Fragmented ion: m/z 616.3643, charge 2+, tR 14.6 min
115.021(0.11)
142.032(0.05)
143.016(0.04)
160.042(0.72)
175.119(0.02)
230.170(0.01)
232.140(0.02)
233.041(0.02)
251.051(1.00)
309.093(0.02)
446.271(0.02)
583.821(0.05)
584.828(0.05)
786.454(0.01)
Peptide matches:
#1 ALK[TMT6plex]EDLASR (0.80)
Marked peaks:
115.021(0.11) unassigned
142.032(0.05) unassigned
143.016(0.04) unassigned
160.042(0.72) unassigned
175.119(0.02) y1
230.170(0.01) tag ion
232.140(0.02) unassigned
233.041(0.02) unassigned
251.051(1.00) unassigned
309.093(0.02) unassigned
446.271(0.02) y4
583.821(0.05) unassigned
584.828(0.05) unassigned
786.454(0.01) b5

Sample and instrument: The sample comes from Oceanidesulfovibrio marinus. Proteins were cut into peptides with trypsin. The peptide ions were fragmented by HCD; the mass spectrometer was Q Exactive Plus.